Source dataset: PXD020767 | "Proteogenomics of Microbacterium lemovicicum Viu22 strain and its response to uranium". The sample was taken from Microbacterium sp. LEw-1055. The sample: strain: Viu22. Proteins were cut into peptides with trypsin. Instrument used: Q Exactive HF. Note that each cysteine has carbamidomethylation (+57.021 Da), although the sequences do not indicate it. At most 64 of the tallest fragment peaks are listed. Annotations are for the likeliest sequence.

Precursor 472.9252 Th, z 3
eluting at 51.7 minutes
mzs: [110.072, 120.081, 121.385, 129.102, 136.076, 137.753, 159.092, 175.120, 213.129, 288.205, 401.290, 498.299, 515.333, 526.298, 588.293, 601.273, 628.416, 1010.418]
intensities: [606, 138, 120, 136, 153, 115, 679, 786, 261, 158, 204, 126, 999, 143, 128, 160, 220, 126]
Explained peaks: 110.072 (imm(H)), 136.076 (imm(Y)), 175.120 (y1), 288.205 (y2), 401.290 (y3), 498.299 (y4-NH3), 515.333 (y4), 601.273 (b6), 628.416 (y5)
Proposed sequence: GYHTAASTLNLIR
Reliability: 50%
Lower-ranked matches: GYHTAASTINLIR (50%)
Measured neutral mass: 1415.754 Da